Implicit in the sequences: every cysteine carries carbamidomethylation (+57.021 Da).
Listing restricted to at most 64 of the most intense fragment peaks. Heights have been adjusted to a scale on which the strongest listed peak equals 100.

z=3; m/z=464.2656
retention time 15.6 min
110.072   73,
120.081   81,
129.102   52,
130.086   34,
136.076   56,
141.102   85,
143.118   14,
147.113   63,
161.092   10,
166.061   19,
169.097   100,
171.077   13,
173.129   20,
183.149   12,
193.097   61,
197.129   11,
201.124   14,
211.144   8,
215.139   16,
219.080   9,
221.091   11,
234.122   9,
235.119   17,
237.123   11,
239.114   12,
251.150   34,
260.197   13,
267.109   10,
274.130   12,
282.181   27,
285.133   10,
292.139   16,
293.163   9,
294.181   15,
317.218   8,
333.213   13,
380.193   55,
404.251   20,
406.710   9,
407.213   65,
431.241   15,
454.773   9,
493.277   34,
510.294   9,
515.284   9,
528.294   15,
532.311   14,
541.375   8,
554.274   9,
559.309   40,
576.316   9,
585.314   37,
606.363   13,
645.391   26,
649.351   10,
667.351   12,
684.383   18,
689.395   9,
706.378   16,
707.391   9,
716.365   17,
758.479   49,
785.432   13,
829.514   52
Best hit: IHEIITVGPHFK (0.99)
Explained intensity: 38%
Bonds covered: 10 of 11
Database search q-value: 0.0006
Peptide ends: one end was not made by the enzyme
Order taken from the database: I1-H2
Fragment ions: 147.113 y1; 294.181 y2; 431.241 y3; 528.294 y4; 585.314 y5; 293.163 y5++; 684.383 y6; 785.432 y7; 251.150 b2; 380.193 b3; 493.277 b4; 606.363 b5; 129.102 y1-H2O; 130.086 y1-NH3; 667.351 y6-NH3; 689.395 b6-H2O; 292.139 int(GPH); 110.072 Imm-H; 120.081 Imm-F

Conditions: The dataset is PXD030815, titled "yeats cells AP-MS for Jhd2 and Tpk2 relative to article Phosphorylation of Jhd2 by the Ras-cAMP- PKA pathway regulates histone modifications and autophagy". The sample analysed here came from Saccharomyces cerevisiae. Recorded for this sample: material: affinity-purified protein complexes from cell lysate; medium: YPD rich medium; time: grown to OD600 1.0; extract: anti-FLAG or IgG bead affinity purification, on-bead trypsin digest. Cleavage enzyme: trypsin. Mass spectrometer Q Exactive HF, fragmentation HCD.